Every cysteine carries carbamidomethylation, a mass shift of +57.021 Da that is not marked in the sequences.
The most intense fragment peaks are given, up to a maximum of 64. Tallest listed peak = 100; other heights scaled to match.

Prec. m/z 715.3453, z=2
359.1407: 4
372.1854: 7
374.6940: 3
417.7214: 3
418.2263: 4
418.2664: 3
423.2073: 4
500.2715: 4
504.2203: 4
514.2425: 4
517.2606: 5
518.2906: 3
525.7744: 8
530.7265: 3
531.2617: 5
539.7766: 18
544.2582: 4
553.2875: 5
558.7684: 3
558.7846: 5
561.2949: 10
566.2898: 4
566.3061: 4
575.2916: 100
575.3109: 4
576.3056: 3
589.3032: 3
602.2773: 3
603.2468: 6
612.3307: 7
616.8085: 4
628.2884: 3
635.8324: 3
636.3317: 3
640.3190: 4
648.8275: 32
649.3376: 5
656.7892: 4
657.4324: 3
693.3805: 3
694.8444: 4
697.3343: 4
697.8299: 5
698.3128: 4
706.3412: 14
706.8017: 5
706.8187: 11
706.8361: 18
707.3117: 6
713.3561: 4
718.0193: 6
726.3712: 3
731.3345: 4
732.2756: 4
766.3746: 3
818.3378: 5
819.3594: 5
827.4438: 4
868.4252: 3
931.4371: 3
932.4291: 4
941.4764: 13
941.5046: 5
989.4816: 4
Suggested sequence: NREVLGSANHAFD
Posterior probability: 0.98
Formula: C60H92N20O21; Theoretical neutral mass: 1428.6746 Da; Mass error: +1.0 ppm; Cleavages seen: 7 of 12; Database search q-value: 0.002; Source protein: Fructose-bisphosphate aldolase class 2 (NEF87_000622, A0ABY6HN82); Organism: Candidatus Lokiarchaeum; Order taken from the database: N1-V4, G6-A8
What each peak is:
359.1407: 4 = unassigned
372.1854: 7 = unassigned
374.6940: 3 = unassigned
417.7214: 3 = unassigned
418.2263: 4 = unassigned
418.2664: 3 = unassigned
423.2073: 4 = unassigned
500.2715: 4 = unassigned
504.2203: 4 = unassigned
514.2425: 4 = unassigned
517.2606: 5 = unassigned
518.2906: 3 = unassigned
525.7744: 8 = unassigned
530.7265: 3 = unassigned
531.2617: 5 = b10-NH3²⁺
539.7766: 18 = b10²⁺
544.2582: 4 = unassigned
553.2875: 5 = unassigned
558.7684: 3 = unassigned
558.7846: 5 = unassigned
561.2949: 10 = unassigned
566.2898: 4 = b11-H2O²⁺
566.3061: 4 = unassigned
575.2916: 100 = b11²⁺
575.3109: 4 = unassigned
576.3056: 3 = unassigned
589.3032: 3 = unassigned
602.2773: 3 = unassigned
603.2468: 6 = y5
612.3307: 7 = unassigned
616.8085: 4 = unassigned
628.2884: 3 = unassigned
635.8324: 3 = unassigned
636.3317: 3 = unassigned
640.3190: 4 = b12-NH3²⁺
648.8275: 32 = b12²⁺
649.3376: 5 = unassigned
656.7892: 4 = unassigned
657.4324: 3 = unassigned
693.3805: 3 = unassigned
694.8444: 4 = unassigned
697.3343: 4 = unassigned
697.8299: 5 = unassigned
698.3128: 4 = unassigned
706.3412: 14 = precursor-H2O²⁺
706.8017: 5 = unassigned
706.8187: 11 = unassigned
706.8361: 18 = precursor-NH3²⁺
707.3117: 6 = unassigned
713.3561: 4 = unassigned
718.0193: 6 = unassigned
726.3712: 3 = unassigned
731.3345: 4 = unassigned
732.2756: 4 = unassigned
766.3746: 3 = unassigned
818.3378: 5 = y8
819.3594: 5 = unassigned
827.4438: 4 = b8
868.4252: 3 = unassigned
931.4371: 3 = y9
932.4291: 4 = unassigned
941.4764: 13 = b9
941.5046: 5 = unassigned
989.4816: 4 = unassigned

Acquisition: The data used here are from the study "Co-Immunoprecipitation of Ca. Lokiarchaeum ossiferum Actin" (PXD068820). Sample source (organism): Candidatus Lokiarchaeum ossiferum. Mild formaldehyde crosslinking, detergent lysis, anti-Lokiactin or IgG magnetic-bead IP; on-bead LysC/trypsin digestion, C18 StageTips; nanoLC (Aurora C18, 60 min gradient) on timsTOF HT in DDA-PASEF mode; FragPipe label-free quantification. Conditions of this sample: material: formaldehyde-crosslinked cell lysate; treatment: IgG beads (control); extract: immunoprecipitation, on-bead digest. Proteolytic enzyme: trypsin. Instrument used: timsTOF HT.